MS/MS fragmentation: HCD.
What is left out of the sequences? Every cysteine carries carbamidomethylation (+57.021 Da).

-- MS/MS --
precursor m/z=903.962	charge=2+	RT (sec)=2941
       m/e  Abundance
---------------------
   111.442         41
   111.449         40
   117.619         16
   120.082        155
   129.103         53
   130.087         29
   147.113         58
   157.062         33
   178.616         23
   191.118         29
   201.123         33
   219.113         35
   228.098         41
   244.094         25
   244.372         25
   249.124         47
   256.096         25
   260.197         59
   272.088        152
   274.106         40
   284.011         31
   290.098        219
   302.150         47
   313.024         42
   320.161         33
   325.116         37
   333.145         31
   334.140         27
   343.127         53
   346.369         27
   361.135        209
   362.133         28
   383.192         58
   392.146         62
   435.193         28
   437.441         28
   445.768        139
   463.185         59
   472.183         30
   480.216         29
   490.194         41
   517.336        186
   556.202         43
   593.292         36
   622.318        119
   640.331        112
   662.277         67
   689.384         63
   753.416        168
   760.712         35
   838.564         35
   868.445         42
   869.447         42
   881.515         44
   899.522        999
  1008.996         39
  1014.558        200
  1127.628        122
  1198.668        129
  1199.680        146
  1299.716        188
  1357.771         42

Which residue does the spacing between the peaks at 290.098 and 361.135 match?
The step is 71.037; alanine (A) has residue mass 71.037 and matches it.

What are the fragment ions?
y1 +K 147.113, y2 +I 260.197, y4 +KE 517.336, y6 +GD 689.384, y8 +PL 899.522, y9 +D 1014.558, y10 +L 1127.628, y11 +A 1198.668, y12 +T 1299.716, b3 +SSD 290.098, b4 +A 361.135, y1-H2O 129.103, y1-NH3 130.087, y8-H2O 881.515, b2-H2O 157.062, b3-H2O 272.088, b4-H2O 343.127, b5-H2O 490.194, b7-H2O 662.277, int AF-CO 191.118, int AF 219.113, int FT 249.124, int SDA 274.106, int AFT-H2O 302.150, int AFT 320.161, int DAF 334.140, int DPLG 383.192, int PLGDKE 640.331, imm F 120.082, y11 iso1 1199.680

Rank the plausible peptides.
SSDAFTALDPLGDKEIK 99%

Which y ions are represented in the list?
y1, y2, y4, y6, y8, y9, y10, y11 and y12.